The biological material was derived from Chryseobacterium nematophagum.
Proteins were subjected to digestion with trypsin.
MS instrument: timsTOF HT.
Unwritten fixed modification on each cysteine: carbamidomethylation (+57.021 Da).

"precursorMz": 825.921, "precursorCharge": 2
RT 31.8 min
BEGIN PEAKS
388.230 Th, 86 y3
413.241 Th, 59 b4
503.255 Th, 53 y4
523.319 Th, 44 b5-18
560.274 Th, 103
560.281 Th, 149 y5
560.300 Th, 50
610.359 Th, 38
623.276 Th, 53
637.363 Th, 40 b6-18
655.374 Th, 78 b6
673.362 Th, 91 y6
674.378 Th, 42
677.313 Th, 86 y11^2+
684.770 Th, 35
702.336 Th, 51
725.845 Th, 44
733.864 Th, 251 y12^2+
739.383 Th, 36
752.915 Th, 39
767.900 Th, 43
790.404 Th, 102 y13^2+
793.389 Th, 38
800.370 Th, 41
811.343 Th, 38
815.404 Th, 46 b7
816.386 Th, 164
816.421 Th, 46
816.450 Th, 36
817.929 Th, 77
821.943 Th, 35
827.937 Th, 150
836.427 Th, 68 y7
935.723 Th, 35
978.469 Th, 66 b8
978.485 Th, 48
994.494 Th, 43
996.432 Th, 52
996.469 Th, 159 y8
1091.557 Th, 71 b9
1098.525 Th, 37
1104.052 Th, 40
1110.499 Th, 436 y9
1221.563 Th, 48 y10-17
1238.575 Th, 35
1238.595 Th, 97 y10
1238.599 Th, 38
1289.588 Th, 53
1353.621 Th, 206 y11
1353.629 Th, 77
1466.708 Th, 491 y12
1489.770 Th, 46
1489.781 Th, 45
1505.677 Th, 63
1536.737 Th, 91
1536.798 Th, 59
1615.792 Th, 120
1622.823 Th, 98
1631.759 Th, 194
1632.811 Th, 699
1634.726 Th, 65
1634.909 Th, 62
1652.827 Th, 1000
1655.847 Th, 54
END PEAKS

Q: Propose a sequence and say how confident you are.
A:
- AILDKNCYIGDNVR | 0.99

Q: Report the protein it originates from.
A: Glucose-1-phosphate adenylyltransferase (D1631_11790, A0A3M7TL03), residues 372 to 385; it is shared, with other genes numbering 1.

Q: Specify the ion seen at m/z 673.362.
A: The signal at m/z 673.362 corresponds to y6, namely the last 6 residues (IGDNVR), charge 1+.